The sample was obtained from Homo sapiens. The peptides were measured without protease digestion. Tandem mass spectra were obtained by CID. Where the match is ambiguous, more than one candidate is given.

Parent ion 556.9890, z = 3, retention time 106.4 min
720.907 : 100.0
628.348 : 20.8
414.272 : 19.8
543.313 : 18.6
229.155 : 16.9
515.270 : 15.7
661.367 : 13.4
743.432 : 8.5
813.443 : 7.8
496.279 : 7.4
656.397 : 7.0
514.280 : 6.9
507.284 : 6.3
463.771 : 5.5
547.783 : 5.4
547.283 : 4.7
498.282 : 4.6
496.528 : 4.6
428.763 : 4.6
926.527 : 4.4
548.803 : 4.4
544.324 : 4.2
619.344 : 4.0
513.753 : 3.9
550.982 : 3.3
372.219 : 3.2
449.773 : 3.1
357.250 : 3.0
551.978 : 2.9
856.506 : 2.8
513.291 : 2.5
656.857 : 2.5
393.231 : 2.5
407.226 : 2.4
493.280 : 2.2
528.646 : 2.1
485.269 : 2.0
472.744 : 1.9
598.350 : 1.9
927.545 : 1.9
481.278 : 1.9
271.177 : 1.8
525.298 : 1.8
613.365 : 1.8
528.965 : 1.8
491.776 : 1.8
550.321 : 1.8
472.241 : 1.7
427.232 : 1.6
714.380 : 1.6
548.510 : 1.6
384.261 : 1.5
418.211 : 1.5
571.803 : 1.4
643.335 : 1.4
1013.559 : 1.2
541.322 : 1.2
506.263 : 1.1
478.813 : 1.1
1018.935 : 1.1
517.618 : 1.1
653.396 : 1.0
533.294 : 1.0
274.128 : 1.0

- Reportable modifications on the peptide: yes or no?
  Modifications to report: none.

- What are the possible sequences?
  1. AEKLGGSAVISLEGKPL - 99%

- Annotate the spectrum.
  229.155 [y2]; 357.250 [y3]; 372.219 [y7(2+)]; 407.226 [b9(2+)]; 414.272 [y4]; 428.763 [y8(2+)]; 463.771 [b10(2+)]; 481.278 [b5-H2O]; 498.282 [b11-H2O(2+)]; 507.284 [b11(2+)]; 525.298 [y5-H2O]; 543.313 [y5]; 550.982 [precursor-H2O(3+)]; 619.344 [b13-H2O(2+)]; 628.348 [b13(2+)]; 643.335 [b7]; 656.397 [y6]; 656.857 [b14(2+)]; 714.380 [b8]; 720.907 [b15(2+)]; 743.432 [y7]; 813.443 [b9]; 856.506 [y8]; 926.527 [b10]; 1013.559 [b11]